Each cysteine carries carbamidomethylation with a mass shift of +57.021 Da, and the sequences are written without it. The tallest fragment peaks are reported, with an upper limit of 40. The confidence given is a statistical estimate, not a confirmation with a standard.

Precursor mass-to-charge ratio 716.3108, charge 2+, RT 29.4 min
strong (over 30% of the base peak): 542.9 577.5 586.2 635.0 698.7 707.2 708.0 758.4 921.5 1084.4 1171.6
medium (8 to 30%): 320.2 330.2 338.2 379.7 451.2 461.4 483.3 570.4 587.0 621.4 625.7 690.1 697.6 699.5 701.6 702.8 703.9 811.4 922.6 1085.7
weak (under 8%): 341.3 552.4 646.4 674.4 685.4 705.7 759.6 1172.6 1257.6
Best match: YPSYYHCNTAR
Match confidence: 99%
Also possible: none close
PTMs: only the fixed ones
Molecular formula: C63H86N18O19S
Error: +2.3 ppm
Share of listed intensity explained: 66%
Backbone bonds with an ion: 8 of 10
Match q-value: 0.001
Taxon: Saccharomyces cerevisiae
Annotation: 461.4 is y4, 621.4 is y5 +C, 758.4 is y6 +H, 379.7 is y6^2, 921.5 is y7 +Y, 1084.4 is y8 +Y, 542.9 is y8^2, 1171.6 is y9 +S, 586.2 is y9^2, 635.0 is y10^2 +P, 674.4 is b5, 811.4 is b6 +H, 1257.6 is b10, 320.2 is a3, 483.3 is a4, 646.4 is a5, 330.2 is b3-18 or y3-17, 707.2 is p-18^2, 759.6 is y6+i, 922.6 is y7+i, 1172.6 is y9+i

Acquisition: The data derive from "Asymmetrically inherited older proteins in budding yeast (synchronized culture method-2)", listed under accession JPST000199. The origin of the sample is Saccharomyces cerevisiae. Protease used: trypsin. The spectra were recorded on LTQ Orbitrap. MS2 resolution: low (0.5 m/z tolerance).